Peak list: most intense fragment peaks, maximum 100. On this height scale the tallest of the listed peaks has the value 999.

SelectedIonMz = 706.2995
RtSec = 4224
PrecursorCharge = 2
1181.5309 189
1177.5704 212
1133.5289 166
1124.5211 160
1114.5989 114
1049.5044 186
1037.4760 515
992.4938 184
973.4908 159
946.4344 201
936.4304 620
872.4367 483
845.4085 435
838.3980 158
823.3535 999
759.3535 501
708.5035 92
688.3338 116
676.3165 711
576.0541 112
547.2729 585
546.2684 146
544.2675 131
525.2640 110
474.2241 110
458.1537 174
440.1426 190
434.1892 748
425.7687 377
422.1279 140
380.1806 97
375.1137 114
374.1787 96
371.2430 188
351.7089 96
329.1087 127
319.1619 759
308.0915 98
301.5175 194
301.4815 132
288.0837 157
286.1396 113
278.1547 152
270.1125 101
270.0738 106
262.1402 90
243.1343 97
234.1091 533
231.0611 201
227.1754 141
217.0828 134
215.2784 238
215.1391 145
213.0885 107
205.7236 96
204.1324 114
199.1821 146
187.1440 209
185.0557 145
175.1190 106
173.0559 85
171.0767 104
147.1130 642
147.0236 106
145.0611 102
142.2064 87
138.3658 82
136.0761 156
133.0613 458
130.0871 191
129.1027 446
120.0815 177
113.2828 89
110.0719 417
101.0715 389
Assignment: DDGSTLM[Oxidation]EIDGDK
Posterior probability: 99%
Modified residues: oxidation on M7
Precursor error: +1.7 ppm
Measured neutral mass: 1410.584 Da
Marked peaks: y7 823.3535 | y3 319.1619 | y4 434.1892 | y6 676.3165 | y1 147.1130 | y8 936.4304 | y5 547.2729 | y9 1037.4760 | y7-CH4SO 759.3535 | y8-CH4SO 872.4367 | y1-H2O 129.1027 | b2 231.0611 | y1-NH3 130.0871 | y11 1181.5309 | b5-H2O 458.1537 | y10 1124.5211 | y9-CH4SO 973.4908 | b3 288.0837 | b4 375.1137 | int. IDG 286.1396 | b3-H2O 270.0738 | y2 262.1402

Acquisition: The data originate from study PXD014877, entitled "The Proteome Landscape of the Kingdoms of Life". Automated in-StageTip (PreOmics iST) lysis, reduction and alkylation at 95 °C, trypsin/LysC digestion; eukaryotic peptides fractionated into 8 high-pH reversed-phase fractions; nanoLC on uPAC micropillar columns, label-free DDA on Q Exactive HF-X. Enzymatic digestion was performed using trypsin. For these spectra the fragmentation method was HCD.